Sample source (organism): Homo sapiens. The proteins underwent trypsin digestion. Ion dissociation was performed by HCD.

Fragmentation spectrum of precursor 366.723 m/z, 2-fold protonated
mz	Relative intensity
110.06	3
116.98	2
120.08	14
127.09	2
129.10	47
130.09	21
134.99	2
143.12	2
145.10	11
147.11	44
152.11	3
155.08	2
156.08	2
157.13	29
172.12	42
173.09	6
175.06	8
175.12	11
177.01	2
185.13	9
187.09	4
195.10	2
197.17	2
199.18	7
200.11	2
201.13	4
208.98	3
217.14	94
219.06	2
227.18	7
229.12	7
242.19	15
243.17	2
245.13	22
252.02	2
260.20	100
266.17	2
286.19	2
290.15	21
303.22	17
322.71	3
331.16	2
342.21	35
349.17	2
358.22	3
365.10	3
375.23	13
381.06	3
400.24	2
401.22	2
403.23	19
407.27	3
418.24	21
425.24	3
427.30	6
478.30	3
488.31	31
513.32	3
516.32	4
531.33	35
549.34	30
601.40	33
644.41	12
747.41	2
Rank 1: MLLDIK 80% or MLLDLK 15%
I/L variants: identical fragment masses.
Measured neutral mass: 731.431 Da
Ions assigned (first sequence): 129.10: y1-H2O | 130.09: y1-NH3 | 147.11: y1 | 199.18: internal LL-CO | 201.13: internal LD-CO | 217.14: a2 | 227.18: internal LL | 229.12: internal LD | 242.19: y2-H2O | 243.17: y2-NH3 | 245.13: b2 | 260.20: y2 | 342.21: internal LLD | 358.22: b3 | 375.23: y3 | 488.31: y4 | 601.40: y5